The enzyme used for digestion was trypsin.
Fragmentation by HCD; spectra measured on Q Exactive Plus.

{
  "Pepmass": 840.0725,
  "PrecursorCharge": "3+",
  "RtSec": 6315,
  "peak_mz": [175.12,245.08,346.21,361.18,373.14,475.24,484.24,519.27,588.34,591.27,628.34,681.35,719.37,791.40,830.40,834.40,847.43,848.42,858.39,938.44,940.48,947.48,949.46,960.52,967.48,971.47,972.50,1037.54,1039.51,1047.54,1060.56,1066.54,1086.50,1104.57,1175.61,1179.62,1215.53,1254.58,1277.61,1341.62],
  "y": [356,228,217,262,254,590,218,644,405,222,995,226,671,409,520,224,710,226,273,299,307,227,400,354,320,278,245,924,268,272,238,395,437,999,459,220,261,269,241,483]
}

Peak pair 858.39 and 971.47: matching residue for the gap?
Gap: 113.08 | Match: leucine or isoleucine (L/I) | Residue mass: 113.08

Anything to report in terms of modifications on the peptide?
Nope.

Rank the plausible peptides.
1. VKDQEEELDEQAGSIQMLEQAK, probability 0.99

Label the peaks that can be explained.
346.21 y3 | 475.24 y4 | 588.34 y5 | 719.37 y6 | 847.43 y7 | 960.52 y8 | 1047.54 y9 | 1104.57 y10 | 1175.61 y11 | 858.39 b7 | 971.47 b8 | 1086.50 b9 | 1215.53 b10 | 830.40 y7-NH3 | 834.40 parent-NH3^3+ | 245.08 internal-DE | 373.14 internal-DQE

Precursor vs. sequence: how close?
Since the calculated m/z is 840.0708, the error works out to +2.1 ppm.

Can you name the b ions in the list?
b7, b8, b9 and b10.

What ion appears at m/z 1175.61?
The peak at m/z 1175.61 is assigned to y11, which represents the last 11 residues (AGSIQMLEQAK), charge 1+.

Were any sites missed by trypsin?
1; cleavage was missed after K2.